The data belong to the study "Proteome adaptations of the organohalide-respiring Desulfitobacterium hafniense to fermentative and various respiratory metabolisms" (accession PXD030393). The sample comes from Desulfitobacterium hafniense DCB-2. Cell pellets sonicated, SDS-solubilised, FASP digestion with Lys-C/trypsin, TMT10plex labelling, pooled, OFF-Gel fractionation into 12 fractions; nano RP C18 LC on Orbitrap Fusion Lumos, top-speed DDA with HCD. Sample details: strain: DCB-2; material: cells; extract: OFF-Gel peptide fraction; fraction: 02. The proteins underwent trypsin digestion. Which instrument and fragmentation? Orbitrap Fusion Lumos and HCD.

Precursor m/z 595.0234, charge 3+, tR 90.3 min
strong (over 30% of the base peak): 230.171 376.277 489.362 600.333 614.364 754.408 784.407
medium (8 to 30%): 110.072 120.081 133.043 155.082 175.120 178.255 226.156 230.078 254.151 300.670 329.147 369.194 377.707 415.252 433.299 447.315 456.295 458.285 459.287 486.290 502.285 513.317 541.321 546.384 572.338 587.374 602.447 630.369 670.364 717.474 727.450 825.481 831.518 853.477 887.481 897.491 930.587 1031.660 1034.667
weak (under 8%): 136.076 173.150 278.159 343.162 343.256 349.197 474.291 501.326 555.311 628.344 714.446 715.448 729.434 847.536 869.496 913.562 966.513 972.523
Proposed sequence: (+229.16)-GQANPGVVNDLLK(+229.16) (confident)
PTMs: a TMT 6/10/11-plex tag on the N-terminus and a TMT 6/10/11-plex tag on K13
Elemental formula: C73[13C]8H137N19[15N]2O23
Mass error: +4.4 ppm
Matched intensity: 54%
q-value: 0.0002
Protein's organism: Desulfitobacterium hafniense
Precursor neutral mass: 1782.048 Da
Residues the ladder does not order: G1-Q2, P5-G6
Explained peaks:
m/z 600.333: b4
m/z 376.277: y1
m/z 230.171: cleaved tag
m/z 754.408: b6
m/z 489.362: y2
m/z 853.477: b7
m/z 602.447: y3
m/z 486.290: b3
m/z 831.518: y5
m/z 415.252: b2
m/z 825.481: a7
m/z 155.082: int. PG
m/z 717.474: y4
m/z 329.147: int. VND
m/z 572.338: a4
m/z 254.151: int. PGV
m/z 930.587: y6
m/z 230.078: int. ND
m/z 343.162: int. NDL
m/z 913.562: y6-NH3